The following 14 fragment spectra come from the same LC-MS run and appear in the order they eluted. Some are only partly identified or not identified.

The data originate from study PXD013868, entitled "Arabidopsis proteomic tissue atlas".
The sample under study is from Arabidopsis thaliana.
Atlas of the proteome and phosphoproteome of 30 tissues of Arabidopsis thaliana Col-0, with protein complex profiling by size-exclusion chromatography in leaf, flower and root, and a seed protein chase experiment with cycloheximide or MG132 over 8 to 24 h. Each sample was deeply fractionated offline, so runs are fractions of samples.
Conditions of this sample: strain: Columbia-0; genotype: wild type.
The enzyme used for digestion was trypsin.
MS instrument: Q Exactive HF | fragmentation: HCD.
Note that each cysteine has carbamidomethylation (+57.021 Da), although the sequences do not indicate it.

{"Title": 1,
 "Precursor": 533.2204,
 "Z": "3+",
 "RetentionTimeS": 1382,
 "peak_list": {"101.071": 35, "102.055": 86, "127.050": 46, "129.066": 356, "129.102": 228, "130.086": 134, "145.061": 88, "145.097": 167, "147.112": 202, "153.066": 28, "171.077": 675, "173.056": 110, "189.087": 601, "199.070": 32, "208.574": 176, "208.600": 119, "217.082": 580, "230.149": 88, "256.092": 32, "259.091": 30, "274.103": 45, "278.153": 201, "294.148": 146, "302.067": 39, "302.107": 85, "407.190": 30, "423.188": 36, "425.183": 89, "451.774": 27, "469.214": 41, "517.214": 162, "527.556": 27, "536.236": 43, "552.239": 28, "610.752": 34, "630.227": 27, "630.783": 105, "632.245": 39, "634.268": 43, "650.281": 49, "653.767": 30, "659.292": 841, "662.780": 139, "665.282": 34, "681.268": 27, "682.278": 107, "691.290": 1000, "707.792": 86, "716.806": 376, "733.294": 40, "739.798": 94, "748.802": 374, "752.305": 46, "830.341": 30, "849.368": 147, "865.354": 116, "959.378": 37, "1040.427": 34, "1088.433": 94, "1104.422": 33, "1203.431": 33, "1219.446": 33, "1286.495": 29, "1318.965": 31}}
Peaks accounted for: {"102.055": "immonium E", "129.102": "y1-H2O", "130.086": "y1-NH3", "145.061": "internal DG-CO", "147.112": "y1", "173.056": "internal DG", "189.087": "a2", "199.070": "b2-H2O", "217.082": "b2", "256.092": "b3-H2O", "259.091": "internal EE", "274.103": "b3", "278.153": "y2", "407.190": "y3", "425.183": "y7(2+)", "536.236": "y4", "552.239": "y9-NH3(2+)", "630.783": "y11-CH4SO(2+)", "634.268": "b6", "653.767": "y11-H2O(2+)", "659.292": "y12-CH4SO(2+)", "662.780": "y11(2+)", "665.282": "y5", "682.278": "y12-H2O(2+)", "691.290": "y12(2+)", "716.806": "y13-CH4SO(2+)", "739.798": "y13-H2O(2+)", "748.802": "y13(2+)", "752.305": "y6", "849.368": "y7"}
First choice: TDGGM(+15.99)RDPSEEEMK - uncertain or TDGGMRDPSEEEM(+15.99)K - outside chance

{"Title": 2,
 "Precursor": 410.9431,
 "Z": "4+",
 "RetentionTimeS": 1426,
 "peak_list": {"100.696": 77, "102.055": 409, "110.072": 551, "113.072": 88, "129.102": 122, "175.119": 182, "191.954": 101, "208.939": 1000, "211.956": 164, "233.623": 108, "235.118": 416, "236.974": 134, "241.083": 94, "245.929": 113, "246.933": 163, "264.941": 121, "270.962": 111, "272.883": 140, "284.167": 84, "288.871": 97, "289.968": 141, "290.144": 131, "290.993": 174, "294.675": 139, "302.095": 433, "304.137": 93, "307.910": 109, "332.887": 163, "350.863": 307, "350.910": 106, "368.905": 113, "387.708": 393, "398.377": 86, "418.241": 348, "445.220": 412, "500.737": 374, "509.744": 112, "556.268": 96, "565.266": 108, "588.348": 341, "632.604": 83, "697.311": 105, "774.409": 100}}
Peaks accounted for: {"102.055": "immonium E", "110.072": "immonium H", "175.119": "y1", "290.144": "y2", "294.675": "y5(2+)", "302.095": "internal EDG", "304.137": "b3-H2O", "387.708": "y7(2+)", "418.241": "y3", "445.220": "y8(2+)", "500.737": "y9-H2O(2+)", "509.744": "y9(2+)", "565.266": "y10-H2O(2+)", "588.348": "y5", "774.409": "y7"}
First choice: SPHTAEEDGEGLKDR - secure

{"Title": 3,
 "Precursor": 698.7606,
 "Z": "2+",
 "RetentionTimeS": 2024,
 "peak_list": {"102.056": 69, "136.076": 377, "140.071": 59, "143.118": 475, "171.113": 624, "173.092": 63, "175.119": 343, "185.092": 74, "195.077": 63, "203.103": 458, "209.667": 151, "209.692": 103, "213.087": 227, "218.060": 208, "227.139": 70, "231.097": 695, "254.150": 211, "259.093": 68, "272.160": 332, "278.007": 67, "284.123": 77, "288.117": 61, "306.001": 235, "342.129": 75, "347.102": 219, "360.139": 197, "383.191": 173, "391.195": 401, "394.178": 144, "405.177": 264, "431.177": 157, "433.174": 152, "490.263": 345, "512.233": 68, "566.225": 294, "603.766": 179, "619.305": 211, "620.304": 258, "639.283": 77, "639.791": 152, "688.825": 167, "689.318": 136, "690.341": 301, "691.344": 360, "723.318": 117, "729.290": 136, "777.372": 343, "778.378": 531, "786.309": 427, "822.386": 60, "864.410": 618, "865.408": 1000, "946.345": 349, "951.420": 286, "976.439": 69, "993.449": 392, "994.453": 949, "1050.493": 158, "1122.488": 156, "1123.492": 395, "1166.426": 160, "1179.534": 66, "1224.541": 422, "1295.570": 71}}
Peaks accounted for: {"102.056": "a1", "136.076": "immonium Y", "203.103": "a2", "213.087": "b2-H2O", "231.097": "b2", "288.117": "b3", "394.178": "y3", "433.174": "b4-H2O", "566.225": "y5", "729.290": "y6", "786.309": "y7", "946.345": "y8", "1166.426": "y10"}
First choice: ETGYCGYGDSCK - secure
Probably mixed in: VATEESSAEVTDR [z=2] - b2 171.113, y1 175.119, b3 272.160, y3 391.195, y4 490.263, y5 619.305, y6 690.341, y7 777.372, y8 864.410, y9 993.449, y10 1122.488

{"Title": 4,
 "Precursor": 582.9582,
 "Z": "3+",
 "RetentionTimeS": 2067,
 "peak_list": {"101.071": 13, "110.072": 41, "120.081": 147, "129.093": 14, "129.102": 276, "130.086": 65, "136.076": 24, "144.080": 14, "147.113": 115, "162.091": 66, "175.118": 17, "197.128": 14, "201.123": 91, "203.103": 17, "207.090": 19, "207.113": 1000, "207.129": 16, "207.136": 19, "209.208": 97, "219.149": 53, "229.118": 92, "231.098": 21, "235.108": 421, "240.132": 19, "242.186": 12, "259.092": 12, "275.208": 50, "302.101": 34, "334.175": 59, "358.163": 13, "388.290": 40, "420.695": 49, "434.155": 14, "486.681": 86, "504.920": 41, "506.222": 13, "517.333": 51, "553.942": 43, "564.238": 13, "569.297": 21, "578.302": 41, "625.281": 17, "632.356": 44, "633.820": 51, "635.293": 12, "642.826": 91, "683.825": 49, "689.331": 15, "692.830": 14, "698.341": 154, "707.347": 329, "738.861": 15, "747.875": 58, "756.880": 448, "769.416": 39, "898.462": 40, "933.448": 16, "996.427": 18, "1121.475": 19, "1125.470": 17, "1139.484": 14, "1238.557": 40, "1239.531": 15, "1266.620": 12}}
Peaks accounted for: {"110.072": "immonium H", "120.081": "immonium F", "129.102": "y1-H2O", "130.086": "y1-NH3", "147.113": "y1", "201.123": "internal VE-CO", "207.113": "a2", "229.118": "internal VE", "231.098": "internal EE-CO", "235.108": "b2", "242.186": "internal LK", "259.092": "internal EE", "275.208": "y2", "334.175": "b3", "358.163": "internal VEE", "388.290": "y3", "504.920": "y12(3+)", "517.333": "y4", "553.942": "y13(3+)", "569.297": "y9-H2O(2+)", "578.302": "y9(2+)", "632.356": "y5", "633.820": "y10-H2O(2+)", "642.826": "y10(2+)", "698.341": "y11-H2O(2+)", "707.347": "y11(2+)", "747.875": "y12-H2O(2+)", "756.880": "y12(2+)", "769.416": "y6", "898.462": "y7", "1266.620": "y10-H2O"}
First choice: SFVEEEKEHDELKK - secure

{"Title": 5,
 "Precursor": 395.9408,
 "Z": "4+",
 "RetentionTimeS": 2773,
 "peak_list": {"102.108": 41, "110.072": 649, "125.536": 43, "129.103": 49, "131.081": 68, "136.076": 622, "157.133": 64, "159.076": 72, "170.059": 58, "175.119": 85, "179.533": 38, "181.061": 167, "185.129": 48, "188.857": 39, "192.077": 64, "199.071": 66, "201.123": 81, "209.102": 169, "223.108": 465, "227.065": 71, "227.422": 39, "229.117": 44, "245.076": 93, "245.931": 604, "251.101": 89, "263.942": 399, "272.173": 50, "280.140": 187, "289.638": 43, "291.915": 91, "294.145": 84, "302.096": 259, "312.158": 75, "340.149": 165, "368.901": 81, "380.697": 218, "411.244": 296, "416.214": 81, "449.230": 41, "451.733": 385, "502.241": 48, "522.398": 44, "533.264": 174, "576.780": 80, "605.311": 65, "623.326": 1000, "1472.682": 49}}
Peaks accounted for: {"110.072": "immonium H", "131.081": "internal AS-CO", "136.076": "immonium Y", "157.133": "internal LA-CO", "159.076": "internal AS", "175.119": "y1", "185.129": "internal LA", "201.123": "internal DL-CO", "209.102": "internal AH", "223.108": "internal SY-CO", "227.065": "b2-H2O", "229.117": "internal DL", "245.076": "b2", "251.101": "internal SY", "280.140": "internal AAH", "340.149": "b3-H2O", "380.697": "y6(2+)", "411.244": "y3", "416.214": "y7(2+)", "451.733": "y8(2+)", "533.264": "y9(2+)", "576.780": "y10(2+)", "605.311": "y5-H2O", "623.326": "y5"}
First choice: EDLASYAAHPDHVR - secure

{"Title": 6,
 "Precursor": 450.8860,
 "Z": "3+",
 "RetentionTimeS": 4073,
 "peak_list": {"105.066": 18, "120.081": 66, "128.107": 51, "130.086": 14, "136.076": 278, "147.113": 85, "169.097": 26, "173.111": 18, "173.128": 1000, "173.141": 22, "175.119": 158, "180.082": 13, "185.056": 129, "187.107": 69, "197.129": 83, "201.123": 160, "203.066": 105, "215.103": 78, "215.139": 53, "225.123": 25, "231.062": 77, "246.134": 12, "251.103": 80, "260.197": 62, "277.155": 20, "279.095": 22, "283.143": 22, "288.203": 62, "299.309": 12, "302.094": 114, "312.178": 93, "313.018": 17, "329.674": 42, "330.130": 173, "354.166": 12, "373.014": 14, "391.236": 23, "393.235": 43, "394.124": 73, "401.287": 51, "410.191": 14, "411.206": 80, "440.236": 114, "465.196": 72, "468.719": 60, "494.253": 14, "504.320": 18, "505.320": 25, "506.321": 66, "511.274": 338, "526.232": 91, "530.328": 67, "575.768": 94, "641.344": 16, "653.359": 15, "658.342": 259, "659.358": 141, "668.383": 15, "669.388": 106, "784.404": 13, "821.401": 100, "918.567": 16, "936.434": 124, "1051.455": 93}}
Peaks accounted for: {"120.081": "immonium F", "136.076": "immonium Y", "173.128": "a2", "175.119": "y1", "187.107": "internal VD-CO", "201.123": "b2", "203.066": "internal DD-CO", "215.103": "internal VD", "231.062": "internal DD", "312.178": "y2", "329.674": "y5(2+)", "330.130": "internal VDD", "394.124": "internal DDY", "411.206": "y6(2+)", "440.236": "y3", "468.719": "y7(2+)", "511.274": "y4", "526.232": "y8(2+)", "575.768": "y9(2+)", "658.342": "y5", "821.401": "y6", "936.434": "y7", "1051.455": "y8"}
First choice: SIVDDYFAQHR - secure

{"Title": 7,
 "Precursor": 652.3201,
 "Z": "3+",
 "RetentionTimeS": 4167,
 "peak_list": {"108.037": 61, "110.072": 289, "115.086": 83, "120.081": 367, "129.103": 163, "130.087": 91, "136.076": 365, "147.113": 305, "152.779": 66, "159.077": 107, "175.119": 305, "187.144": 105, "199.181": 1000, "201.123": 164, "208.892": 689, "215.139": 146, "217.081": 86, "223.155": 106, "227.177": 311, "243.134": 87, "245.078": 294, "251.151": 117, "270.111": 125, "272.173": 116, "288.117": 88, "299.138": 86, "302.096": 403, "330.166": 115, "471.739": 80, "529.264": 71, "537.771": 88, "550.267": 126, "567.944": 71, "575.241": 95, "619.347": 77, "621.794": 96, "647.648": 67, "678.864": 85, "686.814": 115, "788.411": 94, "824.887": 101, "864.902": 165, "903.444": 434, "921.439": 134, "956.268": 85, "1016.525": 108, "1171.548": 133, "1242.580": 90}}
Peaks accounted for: {"120.081": "immonium F", "136.076": "immonium Y", "175.119": "y1", "199.181": "a2", "227.177": "b2", "471.739": "y7(2+)", "529.264": "y8(2+)", "621.794": "y10(2+)", "864.902": "y14(2+)", "921.439": "y15(2+)", "1171.548": "y9", "1242.580": "y10"}
First choice: ILDEIEANDYNNFTKR - probable
Probably mixed in: DATLDQIEEAAK [z=2] - y1 147.113, b3 288.117, y7 788.411, y8 903.444, y9 1016.525

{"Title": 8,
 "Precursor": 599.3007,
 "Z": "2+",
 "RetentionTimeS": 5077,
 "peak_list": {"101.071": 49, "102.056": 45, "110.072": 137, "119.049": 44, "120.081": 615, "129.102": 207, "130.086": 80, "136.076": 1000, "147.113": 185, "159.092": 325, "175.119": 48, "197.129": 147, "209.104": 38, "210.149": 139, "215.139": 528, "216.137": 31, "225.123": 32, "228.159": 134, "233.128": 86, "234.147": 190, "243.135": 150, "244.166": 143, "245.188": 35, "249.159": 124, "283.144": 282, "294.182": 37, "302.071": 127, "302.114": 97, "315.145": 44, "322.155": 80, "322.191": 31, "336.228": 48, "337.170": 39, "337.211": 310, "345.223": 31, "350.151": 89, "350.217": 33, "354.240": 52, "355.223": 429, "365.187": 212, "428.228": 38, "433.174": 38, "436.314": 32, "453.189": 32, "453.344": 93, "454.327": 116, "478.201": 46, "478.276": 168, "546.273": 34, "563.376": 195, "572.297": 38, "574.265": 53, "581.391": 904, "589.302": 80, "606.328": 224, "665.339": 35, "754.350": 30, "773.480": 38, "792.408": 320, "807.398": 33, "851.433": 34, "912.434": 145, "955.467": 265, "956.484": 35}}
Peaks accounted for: {"101.071": "immonium Q", "102.056": "a1", "129.102": "y1-H2O", "130.086": "y1-NH3", "136.076": "immonium Y", "147.113": "y1", "159.092": "immonium W", "215.139": "a2", "216.137": "y2-H2O", "225.123": "b2-H2O", "234.147": "y2", "243.135": "b2", "315.145": "internal WQ", "322.155": "internal YW-CO", "350.151": "internal YW", "365.187": "y3", "428.228": "internal WQI", "478.276": "y4", "574.265": "b4-H2O", "589.302": "y5-NH3", "606.328": "y5", "792.408": "y6", "955.467": "y7"}
First choice: ELYWQIMSK - secure

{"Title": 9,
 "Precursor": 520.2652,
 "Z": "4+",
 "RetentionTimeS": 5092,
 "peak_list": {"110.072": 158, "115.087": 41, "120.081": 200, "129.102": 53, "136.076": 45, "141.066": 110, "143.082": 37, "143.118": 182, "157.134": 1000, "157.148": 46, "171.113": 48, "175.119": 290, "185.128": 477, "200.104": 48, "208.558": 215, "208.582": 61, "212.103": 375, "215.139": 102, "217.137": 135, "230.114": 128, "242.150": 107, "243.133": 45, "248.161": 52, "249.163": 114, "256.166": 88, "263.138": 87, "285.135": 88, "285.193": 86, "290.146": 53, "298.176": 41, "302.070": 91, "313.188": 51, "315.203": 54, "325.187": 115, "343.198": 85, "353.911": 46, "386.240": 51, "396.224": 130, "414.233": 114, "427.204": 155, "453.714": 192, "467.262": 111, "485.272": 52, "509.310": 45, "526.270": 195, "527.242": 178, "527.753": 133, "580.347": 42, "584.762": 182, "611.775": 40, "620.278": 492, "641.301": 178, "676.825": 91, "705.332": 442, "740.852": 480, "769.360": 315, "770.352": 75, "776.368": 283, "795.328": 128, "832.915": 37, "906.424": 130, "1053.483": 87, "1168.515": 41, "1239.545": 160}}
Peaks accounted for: {"110.072": "immonium H", "115.087": "internal AA-CO", "120.081": "immonium F", "143.082": "internal AA", "143.118": "internal LG-CO", "157.134": "a2", "171.113": "internal LG", "175.119": "y1", "185.128": "b2", "200.104": "internal AAG", "212.103": "internal GTA-H2O", "230.114": "internal GTA", "242.150": "b3", "256.166": "internal ALA", "285.135": "internal FH", "290.146": "y2", "313.188": "internal LAAG", "315.203": "a4", "325.187": "b4-H2O", "343.198": "b4", "386.240": "a5", "396.224": "b5-H2O", "414.233": "b5", "427.204": "y3", "453.714": "y7(2+)", "509.310": "b6-H2O", "526.270": "y4", "527.242": "y8(2+)", "580.347": "b7-H2O", "584.762": "y9(2+)", "620.278": "y10(2+)", "641.301": "y5", "676.825": "y11(2+)", "705.332": "y12(2+)", "740.852": "y13(2+)", "769.360": "y6", "776.368": "y14(2+)", "832.915": "y15(2+)", "906.424": "y7", "1053.483": "y8", "1168.515": "y9", "1239.545": "y10"}
First choice: ALGTALAAGIADFHQDVHDR - secure

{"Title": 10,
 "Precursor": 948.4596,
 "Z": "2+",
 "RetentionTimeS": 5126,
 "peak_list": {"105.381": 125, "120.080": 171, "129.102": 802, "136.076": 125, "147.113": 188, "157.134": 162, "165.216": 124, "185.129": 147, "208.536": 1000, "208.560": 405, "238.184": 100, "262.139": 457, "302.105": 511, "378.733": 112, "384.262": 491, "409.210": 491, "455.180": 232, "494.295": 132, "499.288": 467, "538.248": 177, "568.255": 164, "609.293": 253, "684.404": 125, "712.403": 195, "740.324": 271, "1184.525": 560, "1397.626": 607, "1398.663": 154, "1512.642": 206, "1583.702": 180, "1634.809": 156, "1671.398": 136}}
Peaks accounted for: {"120.080": "immonium F", "129.102": "y1-H2O", "147.113": "y1", "157.134": "internal AL-CO", "185.129": "internal AL", "262.139": "y2", "384.262": "b4", "409.210": "y3", "499.288": "b5", "538.248": "y4", "609.293": "y5", "684.404": "a8", "712.403": "b8", "740.324": "y6", "1184.525": "y10", "1397.626": "y13", "1512.642": "y14", "1583.702": "y15"}
First choice: KALADGGVTDEVMAEFDK - secure

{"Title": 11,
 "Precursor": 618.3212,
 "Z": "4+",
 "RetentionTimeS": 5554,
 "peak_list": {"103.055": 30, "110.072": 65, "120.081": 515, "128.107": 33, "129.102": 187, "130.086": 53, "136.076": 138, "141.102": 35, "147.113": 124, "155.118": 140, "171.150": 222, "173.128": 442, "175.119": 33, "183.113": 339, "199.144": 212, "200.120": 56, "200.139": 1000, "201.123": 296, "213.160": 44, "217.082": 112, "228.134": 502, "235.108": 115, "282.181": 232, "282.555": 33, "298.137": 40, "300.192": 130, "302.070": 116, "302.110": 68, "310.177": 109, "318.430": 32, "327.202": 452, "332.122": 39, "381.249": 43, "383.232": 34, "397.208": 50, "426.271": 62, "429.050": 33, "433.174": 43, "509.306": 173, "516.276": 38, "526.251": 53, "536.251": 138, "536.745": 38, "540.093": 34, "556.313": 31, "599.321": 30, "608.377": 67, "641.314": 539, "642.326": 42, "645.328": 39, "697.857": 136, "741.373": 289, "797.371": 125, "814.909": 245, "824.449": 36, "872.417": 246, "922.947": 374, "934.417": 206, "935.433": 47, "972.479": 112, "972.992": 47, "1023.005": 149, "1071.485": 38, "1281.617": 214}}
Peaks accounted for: {"110.072": "immonium H", "120.081": "immonium F", "129.102": "y1-H2O", "130.086": "y1-NH3", "136.076": "immonium Y", "147.113": "y1", "171.150": "internal VV-CO", "173.128": "internal VT-CO", "183.113": "internal VT-H2O", "199.144": "internal VV", "200.139": "a2", "201.123": "internal VT", "213.160": "internal LV", "217.082": "internal TD", "228.134": "b2", "235.108": "internal FS", "282.181": "internal VVT-H2O", "300.192": "internal VVT", "310.177": "y2", "327.202": "b3", "397.208": "y3", "426.271": "b4", "509.306": "b5-H2O", "526.251": "y4", "536.251": "y9(2+)", "608.377": "b6-H2O", "641.314": "y11(2+)", "697.857": "y12(2+)", "741.373": "y13(2+)", "797.371": "y7", "814.909": "y14(2+)", "824.449": "b8-H2O", "872.417": "y15(2+)", "922.947": "y16(2+)", "934.417": "y8", "972.479": "y17(2+)", "1023.005": "y18(2+)", "1071.485": "y9", "1281.617": "y11"}
First choice: NLVVTVTDFSLPLHHGVDESYK - secure

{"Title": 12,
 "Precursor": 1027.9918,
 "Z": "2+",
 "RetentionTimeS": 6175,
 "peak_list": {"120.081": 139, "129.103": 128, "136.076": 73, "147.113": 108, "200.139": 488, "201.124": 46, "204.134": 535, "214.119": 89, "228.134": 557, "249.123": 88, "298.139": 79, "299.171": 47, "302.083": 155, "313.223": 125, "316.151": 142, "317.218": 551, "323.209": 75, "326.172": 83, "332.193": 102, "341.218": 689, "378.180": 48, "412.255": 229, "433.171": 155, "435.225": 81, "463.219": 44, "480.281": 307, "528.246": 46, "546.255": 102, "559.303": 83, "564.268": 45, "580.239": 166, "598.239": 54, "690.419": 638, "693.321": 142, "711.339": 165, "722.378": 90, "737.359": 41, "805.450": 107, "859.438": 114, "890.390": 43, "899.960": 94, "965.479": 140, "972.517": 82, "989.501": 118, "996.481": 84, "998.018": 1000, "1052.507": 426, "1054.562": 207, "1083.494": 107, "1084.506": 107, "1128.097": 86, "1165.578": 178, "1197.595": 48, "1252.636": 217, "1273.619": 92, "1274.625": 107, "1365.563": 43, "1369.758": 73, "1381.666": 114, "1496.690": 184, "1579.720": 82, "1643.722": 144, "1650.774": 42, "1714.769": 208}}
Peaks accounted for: {"129.103": "y1-H2O", "136.076": "immonium Y", "147.113": "y1", "200.139": "a2", "201.124": "internal SL", "204.134": "y2", "228.134": "b2", "313.223": "a3", "317.218": "y3", "323.209": "b3-H2O", "326.172": "internal DPL", "341.218": "b3", "412.255": "b4", "480.281": "y4", "690.419": "y6", "805.450": "y7", "890.390": "b8", "965.479": "y8", "1052.507": "y9", "1165.578": "y10", "1252.636": "y11", "1365.563": "b12", "1381.666": "y12", "1496.690": "y13", "1579.720": "y14-CH4SO", "1643.722": "y14", "1650.774": "y15-CH4SO", "1714.769": "y15"}
First choice: NLLAM(+15.99)DESLSCDPLYLGK - secure

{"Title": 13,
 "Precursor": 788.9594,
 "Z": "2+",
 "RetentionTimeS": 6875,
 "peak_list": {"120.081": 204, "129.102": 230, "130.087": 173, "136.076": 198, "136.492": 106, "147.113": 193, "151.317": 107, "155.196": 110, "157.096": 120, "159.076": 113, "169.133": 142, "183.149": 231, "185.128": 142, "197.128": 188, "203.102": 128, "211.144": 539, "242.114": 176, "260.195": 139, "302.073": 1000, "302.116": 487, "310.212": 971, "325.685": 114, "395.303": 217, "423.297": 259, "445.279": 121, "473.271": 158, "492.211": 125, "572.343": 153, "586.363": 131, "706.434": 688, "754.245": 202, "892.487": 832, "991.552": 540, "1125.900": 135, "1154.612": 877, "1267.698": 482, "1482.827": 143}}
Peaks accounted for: {"136.076": "immonium Y", "169.133": "internal PV-CO", "183.149": "a2", "197.128": "internal PV", "211.144": "b2", "310.212": "b3", "395.303": "a4", "423.297": "b4", "473.271": "internal PVLY", "572.343": "internal PVLYV", "586.363": "b5", "892.487": "y8", "991.552": "y9", "1154.612": "y10", "1267.698": "y11"}
First choice: LPVLYVAYAEGLIR - probable

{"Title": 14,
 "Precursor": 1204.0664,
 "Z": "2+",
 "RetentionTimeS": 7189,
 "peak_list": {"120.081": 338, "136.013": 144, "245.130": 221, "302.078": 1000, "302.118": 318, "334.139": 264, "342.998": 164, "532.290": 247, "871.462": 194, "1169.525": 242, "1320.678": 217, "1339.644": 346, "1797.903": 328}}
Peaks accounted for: {"120.081": "immonium F", "334.139": "b3", "1169.525": "y10", "1339.644": "y12", "1797.903": "y16"}
First choice: ADFFEPFITGLSNATVDQFCK - uncertain